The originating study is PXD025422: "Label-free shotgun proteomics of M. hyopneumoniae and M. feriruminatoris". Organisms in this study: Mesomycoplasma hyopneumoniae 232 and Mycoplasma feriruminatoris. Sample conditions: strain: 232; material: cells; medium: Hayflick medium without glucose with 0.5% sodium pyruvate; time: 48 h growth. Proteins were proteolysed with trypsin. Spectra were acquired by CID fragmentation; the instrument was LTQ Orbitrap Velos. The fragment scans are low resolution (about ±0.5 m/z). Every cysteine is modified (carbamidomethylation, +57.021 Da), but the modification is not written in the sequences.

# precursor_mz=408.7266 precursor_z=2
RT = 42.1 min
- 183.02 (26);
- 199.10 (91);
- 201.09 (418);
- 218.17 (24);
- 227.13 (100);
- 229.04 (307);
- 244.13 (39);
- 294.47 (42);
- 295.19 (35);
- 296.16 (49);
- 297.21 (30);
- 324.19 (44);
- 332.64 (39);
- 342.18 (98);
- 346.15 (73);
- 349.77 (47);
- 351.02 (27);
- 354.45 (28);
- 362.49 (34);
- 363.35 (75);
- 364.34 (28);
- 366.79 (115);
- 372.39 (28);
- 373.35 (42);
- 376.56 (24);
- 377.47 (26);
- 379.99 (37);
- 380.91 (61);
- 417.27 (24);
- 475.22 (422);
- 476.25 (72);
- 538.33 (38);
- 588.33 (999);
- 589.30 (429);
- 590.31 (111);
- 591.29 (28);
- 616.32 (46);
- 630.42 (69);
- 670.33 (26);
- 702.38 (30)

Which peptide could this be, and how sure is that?
* DLLEQAK (0.99)

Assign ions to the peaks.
{"a2": 201.09, "y2": 218.17, "b2": 229.04, "b3-18": 324.19, "b3": 342.18, "y3": 346.15, "y4": 475.22, "y4 isotope": 476.25, "y5": 588.33, "y5 isotope": 589.30, "b6": 670.33}

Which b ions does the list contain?
b2, b3 and b6.

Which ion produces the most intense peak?
It is y5 at m/z 588.33: the last 5 residues (LEQAK), charge 1+.

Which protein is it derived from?
Ribosomal RNA small subunit methyltransferase E (rsmE, O50188, Mesomycoplasma hyopneumoniae), residues 147 to 153.